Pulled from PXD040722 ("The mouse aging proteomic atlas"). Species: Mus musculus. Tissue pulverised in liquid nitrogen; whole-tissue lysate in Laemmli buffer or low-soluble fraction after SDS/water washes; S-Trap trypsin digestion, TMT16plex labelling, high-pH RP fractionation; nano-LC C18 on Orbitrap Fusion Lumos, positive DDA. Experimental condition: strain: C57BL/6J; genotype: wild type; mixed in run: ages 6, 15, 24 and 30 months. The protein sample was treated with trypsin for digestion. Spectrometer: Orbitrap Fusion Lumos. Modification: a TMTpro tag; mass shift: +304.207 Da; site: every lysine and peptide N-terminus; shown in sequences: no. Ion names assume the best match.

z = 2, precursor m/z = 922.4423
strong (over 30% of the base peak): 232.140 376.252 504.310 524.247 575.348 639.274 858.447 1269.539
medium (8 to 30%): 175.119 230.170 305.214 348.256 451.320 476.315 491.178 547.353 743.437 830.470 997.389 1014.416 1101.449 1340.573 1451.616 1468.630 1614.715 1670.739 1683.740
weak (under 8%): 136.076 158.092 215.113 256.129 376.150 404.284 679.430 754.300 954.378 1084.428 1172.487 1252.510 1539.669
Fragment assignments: y1 +R (175.119) | y2 +G (232.140) | y4 +YE (524.247) | y5 +D (639.274) | y6 +N[Deamidated] (754.300) | y8 +PY (1014.416) | y9 +S (1101.449) | y10 +A (1172.487) | y11 +P (1269.539) | y12 +A (1340.573) | y13 +Q (1468.630) | b1 +A (376.252) | b2 +Q (504.310) | b3 +A (575.348) | b5 +PA (743.437) | b6 +S (830.470) | y1-NH3 (158.092) | y2-NH3 (215.113) | y8-NH3 (997.389) | y9-NH3 (1084.428) | y11-NH3 (1252.510) | y13-NH3 (1451.616) | a1 (348.256) | a2 (476.315) | a3 (547.353) | PAS internal (256.129) | PYN[Deamidated] internal (376.150) | PYN[Deamidated]D internal (491.178) | imm Y (136.076) | intact tag (305.214)
Proposed peptide: AQAPASPYN[Deamidated]DYEGR - 0.99
Chemical formula: C74[13C]7H119N19[15N]2O28 | Calculated monoisotopic mass: 1842.8709 Da | Protein match: Retinoic acid-induced protein 3 (Gprc5a, Q8BHL4) | Neutral mass: 1842.870 Da